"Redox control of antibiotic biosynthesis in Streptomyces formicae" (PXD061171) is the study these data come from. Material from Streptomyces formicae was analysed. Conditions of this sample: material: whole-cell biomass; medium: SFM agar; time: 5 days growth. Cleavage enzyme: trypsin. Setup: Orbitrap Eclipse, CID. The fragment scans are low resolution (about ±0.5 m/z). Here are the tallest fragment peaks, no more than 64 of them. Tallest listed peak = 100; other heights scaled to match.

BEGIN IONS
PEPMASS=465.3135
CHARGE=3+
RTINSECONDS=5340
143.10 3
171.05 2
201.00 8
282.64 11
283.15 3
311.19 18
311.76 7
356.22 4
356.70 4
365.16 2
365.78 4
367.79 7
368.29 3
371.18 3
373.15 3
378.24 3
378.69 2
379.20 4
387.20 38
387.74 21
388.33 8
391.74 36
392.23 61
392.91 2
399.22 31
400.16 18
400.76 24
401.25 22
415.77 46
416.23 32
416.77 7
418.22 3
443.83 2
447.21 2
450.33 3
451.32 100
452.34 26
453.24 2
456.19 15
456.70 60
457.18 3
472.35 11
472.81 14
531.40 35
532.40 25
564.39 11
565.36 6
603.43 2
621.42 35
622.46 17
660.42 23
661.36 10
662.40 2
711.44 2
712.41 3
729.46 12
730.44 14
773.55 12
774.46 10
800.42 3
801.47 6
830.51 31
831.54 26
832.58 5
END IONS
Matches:
* [TMTpro]-LELIGLK[TMTpro]: low, 50%
* [TMTpro]-LELIGIK[TMTpro]: low, 50%
These differ only by I and L, which have the same mass.
Neutral mass: 1392.919 Da
Peaks accounted for (top candidate):
451.32: y1+
564.39: y2+
282.64: y2++
621.42: y3+
311.19: y3++
367.79: y4++
418.22: b1+
660.42: b3+
773.55: b4+
387.20: b4++
830.51: b5+
415.77: b5++
472.35: b6++
603.43: y3-H2O+
452.34: y1+ iso1
622.46: y3+ iso1
661.36: b3+ iso1